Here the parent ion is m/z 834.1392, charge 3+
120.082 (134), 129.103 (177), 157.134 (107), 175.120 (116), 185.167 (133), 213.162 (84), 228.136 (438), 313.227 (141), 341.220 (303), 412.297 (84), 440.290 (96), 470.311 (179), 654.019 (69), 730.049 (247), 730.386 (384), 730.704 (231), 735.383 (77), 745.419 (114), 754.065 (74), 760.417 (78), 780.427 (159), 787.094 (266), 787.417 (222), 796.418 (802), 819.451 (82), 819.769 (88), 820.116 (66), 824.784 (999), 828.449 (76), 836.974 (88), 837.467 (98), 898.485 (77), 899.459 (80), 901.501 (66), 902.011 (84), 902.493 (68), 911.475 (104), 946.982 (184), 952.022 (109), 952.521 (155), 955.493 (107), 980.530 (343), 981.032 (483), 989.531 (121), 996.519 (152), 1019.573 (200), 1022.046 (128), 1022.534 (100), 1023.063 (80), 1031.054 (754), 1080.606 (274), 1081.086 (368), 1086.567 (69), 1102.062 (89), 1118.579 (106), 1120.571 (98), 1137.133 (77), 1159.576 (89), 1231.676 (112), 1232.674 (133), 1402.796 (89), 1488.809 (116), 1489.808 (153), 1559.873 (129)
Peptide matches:
* AGVLVTGTEIASGIIEDKFEPVVR: 90%
Chemical formula: C112H186N28O36; Calculated mass: 2499.3585 Da; Mass error: +14.9 ppm; Explained intensity: 42%; Backbone bonds with an ion: 13 of 23; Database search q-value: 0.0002; Measured neutral mass: 2499.396 Da; Stretches of unproven order: A1-V3, S12-I14, E16-E20, P21-V23
Peaks accounted for: 175.120 y1, 470.311 y4, 1118.579 y9, 1231.676 y10, 1488.809 y13, 1559.873 y14, 780.427 y14^2, 836.974 y15^2, 901.501 y16^2, 952.022 y17^2, 980.530 y18^2, 1031.054 y19^2, 1137.133 y21^2, 228.136 b3, 341.220 b4, 440.290 b5, 828.449 b9, 1022.046 y19-18^2, 1022.534 y19-17^2, 313.227 a4, 412.297 a5, 120.082 immonium F, 952.521 y17^2 13C, 981.032 y18^2 13C, 1232.674 y10 13C, 1489.808 y13 13C

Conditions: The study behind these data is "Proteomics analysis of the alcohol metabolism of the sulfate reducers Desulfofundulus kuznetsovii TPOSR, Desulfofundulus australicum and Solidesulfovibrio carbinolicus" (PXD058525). Experimental condition: material: cells; genotype: wild type; treatment: electron donor: ethanol; dose: 20 mM; medium: sulfate basal medium with cobalt and vitamin B12; time: mid-exponential phase. Cleaved with trypsin. These are HCD spectra acquired on Orbitrap Exploris 480.